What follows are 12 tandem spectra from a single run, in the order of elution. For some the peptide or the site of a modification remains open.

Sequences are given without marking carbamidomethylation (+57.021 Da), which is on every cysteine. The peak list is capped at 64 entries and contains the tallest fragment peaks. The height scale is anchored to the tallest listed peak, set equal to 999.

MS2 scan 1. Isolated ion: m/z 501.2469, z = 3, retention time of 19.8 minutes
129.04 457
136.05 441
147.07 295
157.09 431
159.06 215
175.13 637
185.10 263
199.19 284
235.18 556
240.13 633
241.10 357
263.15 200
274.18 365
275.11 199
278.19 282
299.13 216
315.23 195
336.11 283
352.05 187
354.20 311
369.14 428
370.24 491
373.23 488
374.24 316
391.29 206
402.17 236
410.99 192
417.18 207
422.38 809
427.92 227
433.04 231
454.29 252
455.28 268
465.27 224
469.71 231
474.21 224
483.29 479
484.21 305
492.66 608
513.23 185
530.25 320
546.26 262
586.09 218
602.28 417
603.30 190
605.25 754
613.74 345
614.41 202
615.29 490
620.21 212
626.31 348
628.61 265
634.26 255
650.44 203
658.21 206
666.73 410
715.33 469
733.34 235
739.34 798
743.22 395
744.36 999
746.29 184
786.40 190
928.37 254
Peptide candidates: not identified
Measured neutral mass: 1500.719 Da

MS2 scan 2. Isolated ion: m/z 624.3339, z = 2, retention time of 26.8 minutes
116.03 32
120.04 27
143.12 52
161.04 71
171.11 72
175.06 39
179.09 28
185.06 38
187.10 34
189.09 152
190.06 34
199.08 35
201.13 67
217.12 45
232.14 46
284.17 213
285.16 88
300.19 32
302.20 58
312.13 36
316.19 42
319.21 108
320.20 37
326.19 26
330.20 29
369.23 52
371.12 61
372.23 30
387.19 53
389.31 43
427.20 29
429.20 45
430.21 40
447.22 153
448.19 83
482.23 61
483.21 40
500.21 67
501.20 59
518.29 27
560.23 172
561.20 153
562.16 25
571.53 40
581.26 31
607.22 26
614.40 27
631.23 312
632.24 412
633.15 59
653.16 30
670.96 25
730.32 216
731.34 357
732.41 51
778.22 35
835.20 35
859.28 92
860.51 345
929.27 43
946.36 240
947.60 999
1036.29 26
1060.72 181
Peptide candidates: no confident match
Measured neutral mass: 1246.653 Da

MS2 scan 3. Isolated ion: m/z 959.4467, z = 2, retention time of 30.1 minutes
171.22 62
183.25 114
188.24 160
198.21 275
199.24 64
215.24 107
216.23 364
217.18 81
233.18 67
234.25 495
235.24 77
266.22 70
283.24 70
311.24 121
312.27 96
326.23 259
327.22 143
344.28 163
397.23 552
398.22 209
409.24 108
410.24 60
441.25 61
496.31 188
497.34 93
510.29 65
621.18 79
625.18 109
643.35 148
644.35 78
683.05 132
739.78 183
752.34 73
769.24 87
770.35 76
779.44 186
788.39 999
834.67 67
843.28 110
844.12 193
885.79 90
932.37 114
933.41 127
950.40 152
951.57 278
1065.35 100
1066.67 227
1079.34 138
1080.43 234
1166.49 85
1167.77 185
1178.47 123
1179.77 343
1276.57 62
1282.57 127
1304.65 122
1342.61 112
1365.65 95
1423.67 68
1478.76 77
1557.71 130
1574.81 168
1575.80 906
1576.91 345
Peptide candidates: unidentified
Measured neutral mass: 1916.879 Da

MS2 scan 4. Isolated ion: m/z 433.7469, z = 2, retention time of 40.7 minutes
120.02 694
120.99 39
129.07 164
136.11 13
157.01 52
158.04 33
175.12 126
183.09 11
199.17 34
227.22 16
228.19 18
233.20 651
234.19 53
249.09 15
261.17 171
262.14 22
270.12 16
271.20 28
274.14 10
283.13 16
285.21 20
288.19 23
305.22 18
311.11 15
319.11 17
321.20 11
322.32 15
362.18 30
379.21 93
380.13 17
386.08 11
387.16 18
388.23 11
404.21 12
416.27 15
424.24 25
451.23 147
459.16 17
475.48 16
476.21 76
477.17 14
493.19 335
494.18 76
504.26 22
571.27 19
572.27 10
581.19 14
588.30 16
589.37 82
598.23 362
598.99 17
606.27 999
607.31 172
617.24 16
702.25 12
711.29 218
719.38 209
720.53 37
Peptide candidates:
1. FLLNGFR | 98%
Elemental formula: C42H63N11O9
Cleavages seen: 5 of 6
Source protein: RAF proto-oncogene serine/threonine-protein kinase (RAF1, P04049)
Position in protein: 158-164
Measured neutral mass: 865.479 Da
Ion assignments: 606.27 -> y5; 233.20 -> a2; 493.19 -> y4; 719.38 -> y6; 607.31 -> y5 isotope; 261.17 -> b2; 175.12 -> y1; 379.21 -> y3; 589.37 -> y5-NH3; 476.21 -> y4-NH3; 494.18 -> y4 isotope; 157.01 -> y1-H2O; 720.53 -> y6 isotope; 362.18 -> y3-NH3; 380.13 -> y3 isotope; 477.17 -> y4-NH3 isotope

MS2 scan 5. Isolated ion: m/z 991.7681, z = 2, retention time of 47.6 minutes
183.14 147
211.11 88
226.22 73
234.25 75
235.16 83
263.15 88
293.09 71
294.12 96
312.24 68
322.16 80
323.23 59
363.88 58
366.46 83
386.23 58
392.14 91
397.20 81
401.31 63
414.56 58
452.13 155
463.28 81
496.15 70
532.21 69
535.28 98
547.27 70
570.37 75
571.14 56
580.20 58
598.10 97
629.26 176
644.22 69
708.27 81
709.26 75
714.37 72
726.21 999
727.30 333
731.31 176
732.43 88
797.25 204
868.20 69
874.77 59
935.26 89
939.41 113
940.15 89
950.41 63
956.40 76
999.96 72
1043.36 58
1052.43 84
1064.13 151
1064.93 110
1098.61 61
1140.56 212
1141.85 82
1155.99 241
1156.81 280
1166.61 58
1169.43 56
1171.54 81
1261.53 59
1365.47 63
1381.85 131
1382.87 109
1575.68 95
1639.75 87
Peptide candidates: no peptide assigned
Measured neutral mass: 1981.522 Da

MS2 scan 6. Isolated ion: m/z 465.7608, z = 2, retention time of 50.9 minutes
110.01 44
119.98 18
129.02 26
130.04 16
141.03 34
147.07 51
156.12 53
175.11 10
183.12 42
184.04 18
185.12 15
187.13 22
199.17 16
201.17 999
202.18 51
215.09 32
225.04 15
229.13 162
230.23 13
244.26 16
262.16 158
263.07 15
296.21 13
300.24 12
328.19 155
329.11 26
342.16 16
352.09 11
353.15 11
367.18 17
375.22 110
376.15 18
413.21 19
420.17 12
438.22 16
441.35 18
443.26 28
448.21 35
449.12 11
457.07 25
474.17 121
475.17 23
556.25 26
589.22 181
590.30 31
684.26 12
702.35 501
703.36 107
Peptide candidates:
1. VEVEVEVK | 40%
2. DIIDDLVK | 25%
The fragments do not clearly separate these candidates.
Measured neutral mass: 929.507 Da
Ion assignments for the first candidate: 201.17 -> a2; 702.35 -> y6; 229.13 -> b2 or y2-NH3; 328.19 -> b3; 474.17 -> y4; 375.22 -> y3; 703.36 -> y6 isotope; 147.07 -> y1; 129.02 -> y1-H2O; 556.25 -> b5; 475.17 -> y4 isotope; 376.15 -> y3 isotope

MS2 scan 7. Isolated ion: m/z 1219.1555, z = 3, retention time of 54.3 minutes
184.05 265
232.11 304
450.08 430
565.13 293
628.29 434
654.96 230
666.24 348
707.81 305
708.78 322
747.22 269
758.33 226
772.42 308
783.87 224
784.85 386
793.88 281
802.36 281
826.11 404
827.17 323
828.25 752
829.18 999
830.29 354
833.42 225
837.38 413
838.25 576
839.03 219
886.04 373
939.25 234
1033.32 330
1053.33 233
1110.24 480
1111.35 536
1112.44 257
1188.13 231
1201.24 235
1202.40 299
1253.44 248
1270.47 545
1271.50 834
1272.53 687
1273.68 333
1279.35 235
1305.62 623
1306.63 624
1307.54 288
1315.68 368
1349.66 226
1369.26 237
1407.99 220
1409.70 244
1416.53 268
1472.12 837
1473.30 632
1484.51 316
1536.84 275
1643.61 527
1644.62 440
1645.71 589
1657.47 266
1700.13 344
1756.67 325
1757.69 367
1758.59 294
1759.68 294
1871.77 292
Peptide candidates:
1. QMPMCDNHDDGETAAIILCNVCGNLCTDCDR | 90%
Elemental formula: C141H227N45O55S7
Cleavages seen: 12 of 30
Source protein: E3 ubiquitin-protein ligase MYCBP2 (MYCBP2, O75592)
Position in protein: 4257-4287
Measured neutral mass: 3654.445 Da
Ion assignments: 1270.47 -> y10; 1111.35 -> b9-H2O; 1643.61 -> y13; 1110.24 -> y9; 1644.62 -> y13 isotope; 450.08 -> y3; 837.38 -> b15++; 826.11 -> y6; 1757.69 -> y14 isotope; 666.24 -> y5; 1756.67 -> y14; 232.11 -> a2; 565.13 -> y4; 1112.44 -> b9-H2O isotope; 1253.44 -> y10-NH3; 1369.26 -> y11; 939.25 -> y7; 1053.33 -> y8

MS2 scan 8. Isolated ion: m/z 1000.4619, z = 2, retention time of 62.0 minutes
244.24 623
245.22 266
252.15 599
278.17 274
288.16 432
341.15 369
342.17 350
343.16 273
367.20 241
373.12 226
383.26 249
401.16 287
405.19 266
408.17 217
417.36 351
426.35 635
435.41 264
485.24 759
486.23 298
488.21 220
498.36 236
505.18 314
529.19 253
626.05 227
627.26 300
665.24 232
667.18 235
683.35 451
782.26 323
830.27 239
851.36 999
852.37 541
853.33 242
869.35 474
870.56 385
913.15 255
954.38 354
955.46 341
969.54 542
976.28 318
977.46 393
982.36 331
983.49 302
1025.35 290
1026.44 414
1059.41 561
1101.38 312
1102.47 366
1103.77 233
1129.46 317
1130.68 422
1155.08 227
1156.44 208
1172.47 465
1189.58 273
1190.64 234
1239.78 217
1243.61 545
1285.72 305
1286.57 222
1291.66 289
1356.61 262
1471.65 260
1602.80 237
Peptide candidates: none found
Measured neutral mass: 1998.909 Da

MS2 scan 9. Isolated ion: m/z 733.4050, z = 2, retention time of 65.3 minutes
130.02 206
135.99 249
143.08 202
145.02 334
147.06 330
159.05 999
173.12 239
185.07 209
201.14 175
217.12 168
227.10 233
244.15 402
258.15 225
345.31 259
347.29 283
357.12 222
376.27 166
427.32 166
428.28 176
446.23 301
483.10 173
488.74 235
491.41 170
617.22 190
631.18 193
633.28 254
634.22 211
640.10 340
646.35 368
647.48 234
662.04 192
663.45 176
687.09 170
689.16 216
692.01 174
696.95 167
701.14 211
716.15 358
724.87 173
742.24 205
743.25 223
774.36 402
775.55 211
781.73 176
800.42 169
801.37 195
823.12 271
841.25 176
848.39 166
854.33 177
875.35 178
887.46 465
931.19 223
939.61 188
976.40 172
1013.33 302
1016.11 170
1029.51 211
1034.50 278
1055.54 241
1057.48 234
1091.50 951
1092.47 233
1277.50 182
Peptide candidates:
1. TSWGFLQSLVSIK | 99%
Elemental formula: C69H108N16O19
Cleavages seen: 8 of 12
Source protein: Zinc finger protein 281 (ZNF281, Q9Y2X9)
Position in protein: 116-128
Measured neutral mass: 1464.795 Da
Ion assignments: 159.05 -> imm(W); 1091.50 -> y10; 887.46 -> y8; 774.36 -> y7; 646.35 -> y6; 147.06 -> y1; 446.23 -> y4; 347.29 -> y3; 1034.50 -> y9; 1092.47 -> y10 isotope; 357.12 -> b3-H2O; 775.55 -> y7 isotope; 130.02 -> y1-NH3

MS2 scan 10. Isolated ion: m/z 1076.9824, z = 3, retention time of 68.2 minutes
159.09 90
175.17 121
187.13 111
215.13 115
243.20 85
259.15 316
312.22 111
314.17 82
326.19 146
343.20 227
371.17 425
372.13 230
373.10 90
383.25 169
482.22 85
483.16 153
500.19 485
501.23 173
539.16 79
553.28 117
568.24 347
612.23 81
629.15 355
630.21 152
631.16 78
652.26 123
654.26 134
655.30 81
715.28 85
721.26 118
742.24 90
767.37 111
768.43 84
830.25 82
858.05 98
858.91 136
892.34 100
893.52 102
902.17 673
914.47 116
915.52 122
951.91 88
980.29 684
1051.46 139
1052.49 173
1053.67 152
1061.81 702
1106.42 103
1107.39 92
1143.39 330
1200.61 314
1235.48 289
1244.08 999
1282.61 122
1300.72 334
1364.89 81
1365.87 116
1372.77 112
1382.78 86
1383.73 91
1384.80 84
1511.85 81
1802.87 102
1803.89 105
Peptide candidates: not identified
Measured neutral mass: 3227.925 Da

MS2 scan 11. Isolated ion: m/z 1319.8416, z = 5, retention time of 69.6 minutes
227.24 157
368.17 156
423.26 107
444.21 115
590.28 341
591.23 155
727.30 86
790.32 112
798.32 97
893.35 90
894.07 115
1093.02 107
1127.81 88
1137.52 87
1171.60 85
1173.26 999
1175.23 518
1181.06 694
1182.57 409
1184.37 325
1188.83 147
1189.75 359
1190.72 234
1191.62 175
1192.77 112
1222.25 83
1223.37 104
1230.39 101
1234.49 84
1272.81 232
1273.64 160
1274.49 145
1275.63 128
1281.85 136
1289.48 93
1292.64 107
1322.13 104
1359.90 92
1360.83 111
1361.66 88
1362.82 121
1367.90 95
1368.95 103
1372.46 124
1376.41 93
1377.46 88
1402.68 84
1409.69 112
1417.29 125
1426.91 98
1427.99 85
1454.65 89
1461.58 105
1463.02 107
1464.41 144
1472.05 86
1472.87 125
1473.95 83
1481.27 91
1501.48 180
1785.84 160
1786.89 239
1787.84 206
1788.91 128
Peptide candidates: none found
Measured neutral mass: 6594.172 Da

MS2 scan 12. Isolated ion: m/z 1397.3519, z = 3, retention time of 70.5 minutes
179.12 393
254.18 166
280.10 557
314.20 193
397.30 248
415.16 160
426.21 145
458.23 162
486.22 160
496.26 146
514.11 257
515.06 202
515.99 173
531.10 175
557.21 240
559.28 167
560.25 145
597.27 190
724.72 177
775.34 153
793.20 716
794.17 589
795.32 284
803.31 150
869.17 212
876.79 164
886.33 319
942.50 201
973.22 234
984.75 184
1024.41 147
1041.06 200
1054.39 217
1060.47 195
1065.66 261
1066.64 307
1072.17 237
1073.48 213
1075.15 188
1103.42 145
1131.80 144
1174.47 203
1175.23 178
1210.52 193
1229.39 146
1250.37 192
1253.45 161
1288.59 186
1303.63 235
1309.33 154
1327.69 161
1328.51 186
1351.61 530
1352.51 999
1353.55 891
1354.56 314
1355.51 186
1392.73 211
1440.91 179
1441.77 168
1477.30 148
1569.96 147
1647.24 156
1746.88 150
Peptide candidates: unknown
Measured neutral mass: 4189.034 Da

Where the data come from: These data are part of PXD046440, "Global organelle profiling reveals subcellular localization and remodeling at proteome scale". The study's record names Homo sapiens and Human coronavirus OC43. Conditions of this sample: strain: HEK293; material: cells. Protein cleavage by trypsin. Mass spectrometer: Orbitrap Fusion Lumos. Fragmentation method: HCD. Expect fragment mass errors of up to 0.5 m/z.